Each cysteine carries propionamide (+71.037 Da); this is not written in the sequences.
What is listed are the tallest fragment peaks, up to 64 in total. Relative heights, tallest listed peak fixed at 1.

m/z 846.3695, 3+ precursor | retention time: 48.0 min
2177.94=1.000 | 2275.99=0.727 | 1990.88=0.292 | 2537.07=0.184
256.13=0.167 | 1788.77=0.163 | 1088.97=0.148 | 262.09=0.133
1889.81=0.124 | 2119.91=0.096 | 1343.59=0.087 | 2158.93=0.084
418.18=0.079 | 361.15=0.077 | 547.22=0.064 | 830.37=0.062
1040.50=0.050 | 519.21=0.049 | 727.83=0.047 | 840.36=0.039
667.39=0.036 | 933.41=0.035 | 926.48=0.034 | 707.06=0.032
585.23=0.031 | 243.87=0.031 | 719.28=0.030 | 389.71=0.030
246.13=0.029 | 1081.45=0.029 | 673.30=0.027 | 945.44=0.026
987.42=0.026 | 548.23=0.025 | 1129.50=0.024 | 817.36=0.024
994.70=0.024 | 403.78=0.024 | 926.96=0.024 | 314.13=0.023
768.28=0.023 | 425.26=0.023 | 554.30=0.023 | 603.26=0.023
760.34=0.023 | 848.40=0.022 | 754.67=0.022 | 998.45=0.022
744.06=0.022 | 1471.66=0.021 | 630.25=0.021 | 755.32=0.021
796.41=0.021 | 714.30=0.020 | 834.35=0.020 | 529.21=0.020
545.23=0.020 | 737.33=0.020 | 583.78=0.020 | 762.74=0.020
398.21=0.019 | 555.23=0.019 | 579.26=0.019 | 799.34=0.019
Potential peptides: {"SCVGETTESTQCEDEELEHLR": "99%"}
Modifications: only the fixed ones
Mass error: +6.8 ppm
Backbone bonds with an ion: 13 of 20
Protein match: Complement component C7 (C7, P10643)
Location: 534-554
Organism: Homo sapiens
Neutral mass: 2536.087 Da
Peak assignments:
2275.99 → y19
1990.88 → y16
2537.07 → precursor
1788.77 → y14
1088.97 → y18++
262.09 → b2
1889.81 → y15
2119.91 → y17
1343.59 → y10
2158.93 → y18-H2O
418.18 → b4
361.15 → b3
547.22 → b5
830.37 → y13++
1040.50 → y8
840.36 → precursor-H2O+++
667.39 → y5
987.42 → y16-NH3++
1129.50 → y19-H2O++
425.26 → y3
554.30 → y4
1471.66 → y11
630.25 → b6-H2O
529.21 → b5-H2O

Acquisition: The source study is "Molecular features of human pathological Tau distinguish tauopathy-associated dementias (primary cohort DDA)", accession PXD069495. The sample was obtained from Homo sapiens. Experimental condition: material: cerebral cortex; clinical group: Alzheimer disease; extract: sarkosyl-insoluble fraction. Digestion of the proteins employed trypsin. The mass spectrometer was timsTOF Pro.